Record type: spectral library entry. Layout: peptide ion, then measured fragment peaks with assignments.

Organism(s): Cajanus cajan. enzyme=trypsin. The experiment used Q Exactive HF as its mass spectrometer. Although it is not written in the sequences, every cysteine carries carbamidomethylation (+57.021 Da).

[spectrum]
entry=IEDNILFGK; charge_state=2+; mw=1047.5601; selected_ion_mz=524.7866
mass;Abund;ion
130.086;25;y1-17
136.076;8;
147.113;29;y1
157.133;7;
158.092;6;
169.133;9;
173.129;5;
175.119;45;
185.056;5;
185.092;18;
186.124;20;y2-18
195.087;6;
197.129;8;
199.180;8;
200.139;7;int NI-28
204.134;65;y2
213.087;28;
215.139;94;a2
217.082;6;int ED-28
222.153;10;
222.166;83;
228.134;5;int NI
230.077;75;int DN
231.098;5;
233.165;7;
235.107;5;
243.134;34;b2
245.077;7;int ED
258.144;5;
308.172;5;
315.166;9;
337.153;5;
341.109;24;int EDN-18
341.217;8;int NIL
343.161;83;int DNI
351.202;100;y3
359.119;35;int EDN
403.229;6;
411.224;6;
426.197;28;
444.209;19;a4
450.722;7;
454.192;26;b4-18
456.243;18;int DNIL
464.288;72;y4
472.205;32;b4
502.299;6;
516.316;7;
540.265;7;
557.290;6;a5
559.320;28;
577.368;9;y5
585.290;18;b5
688.362;42;
691.413;17;y6
803.386;66;
803.455;6;
806.440;60;y7
900.443;19;
917.468;18;y8-18
935.484;51;y8
Probability: 0.99

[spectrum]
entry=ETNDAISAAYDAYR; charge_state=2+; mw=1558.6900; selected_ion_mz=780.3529
mass;Abund;ion
136.076;5;imm(Y)
140.070;7;
158.092;3;y1-17
159.077;2;int SA
165.102;2;
167.081;2;
175.119;16;y1
185.092;5;
195.076;2;
203.102;2;a2
213.087;6;b2-18
216.098;2;int TN
228.134;2;
230.078;13;int ND
257.161;5;
258.144;4;
275.171;2;
283.104;4;
301.115;14;int NDA
308.106;9;
309.120;8;
316.165;7;
321.156;2;y2-17
327.130;9;b3-18
331.125;8;int TND
338.181;5;y2
350.133;6;int AYD
357.140;2;
374.239;5;
385.134;5;
396.151;8;
402.162;2;int TNDA
407.174;15;
409.219;30;y3
414.161;5;
421.170;2;int AAYD
424.144;2;
425.130;8;
430.157;2;
442.157;37;b4-18
450.162;3;
460.166;5;b4
486.181;2;
490.194;2;
495.183;2;
496.166;3;
507.219;2;y4-17
508.209;2;
513.195;9;b5-18
514.178;4;b5-17
524.245;5;y4
531.204;6;b5
687.310;8;y5
758.347;19;y6
829.381;18;y7
899.400;2;
916.416;100;y8
933.509;2;
1029.499;34;y9
1100.533;15;y10
1136.557;2;
1215.563;6;y11
1329.605;3;y12
1330.603;4;y12 M+1
Probability: 0.99